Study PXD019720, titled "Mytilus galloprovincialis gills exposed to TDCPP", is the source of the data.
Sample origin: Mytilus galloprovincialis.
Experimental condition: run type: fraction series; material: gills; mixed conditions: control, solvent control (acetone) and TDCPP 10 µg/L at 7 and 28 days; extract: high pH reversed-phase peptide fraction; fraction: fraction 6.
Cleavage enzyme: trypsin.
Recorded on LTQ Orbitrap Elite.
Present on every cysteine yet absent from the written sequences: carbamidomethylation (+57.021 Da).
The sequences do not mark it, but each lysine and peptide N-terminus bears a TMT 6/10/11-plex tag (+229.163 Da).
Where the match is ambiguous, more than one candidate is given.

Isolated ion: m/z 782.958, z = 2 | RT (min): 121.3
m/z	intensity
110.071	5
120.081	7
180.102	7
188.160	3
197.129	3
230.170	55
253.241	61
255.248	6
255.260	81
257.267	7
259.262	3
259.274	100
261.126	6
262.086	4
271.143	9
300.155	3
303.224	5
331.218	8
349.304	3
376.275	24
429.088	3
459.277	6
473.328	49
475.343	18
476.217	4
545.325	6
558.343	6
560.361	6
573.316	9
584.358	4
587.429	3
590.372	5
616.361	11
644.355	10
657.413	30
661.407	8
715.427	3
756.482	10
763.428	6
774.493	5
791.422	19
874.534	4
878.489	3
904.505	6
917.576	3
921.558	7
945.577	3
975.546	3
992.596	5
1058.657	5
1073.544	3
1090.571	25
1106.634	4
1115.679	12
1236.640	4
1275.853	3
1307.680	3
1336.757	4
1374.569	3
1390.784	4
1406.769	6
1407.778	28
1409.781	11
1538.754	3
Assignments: 120.081 -> imm(F), 230.170 -> whole tag, 300.155 -> int LAD, 303.224 -> a_1, 331.218 -> b_1, 376.275 -> y_1, 459.277 -> b_2, 475.343 -> y_2, 545.325 -> a_3, 573.316 -> b_3, 590.372 -> y_3, 616.361 -> a_4, 644.355 -> b_4, 661.407 -> y_4, 756.482 -> y_5-H2O, 763.428 -> a_5, 774.493 -> y_5, 791.422 -> b_5, 904.505 -> b_6, 921.558 -> y_6, 975.546 -> b_7, 992.596 -> y_7, 1073.544 -> b_8-NH3, 1090.571 -> b_8, 1106.634 -> y_8
Proposed sequence: TQNAFLADVK
Match probability: 0.99
Molecular formula: C65[13C]8H119N15[15N]2O20 | Calculated monoisotopic mass: 1563.9026 Da | Explained intensity: 34% | Cleavages seen: 9 of 9 | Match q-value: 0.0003 | From protein: C-type lectin domain-containing protein (MGAL_10B066371, A0A8B6DQ42) | Position in protein: 78-87 | Taxon: Mytilus galloprovincialis | Measured neutral mass: 1563.901 Da | Residues the ladder does not order: none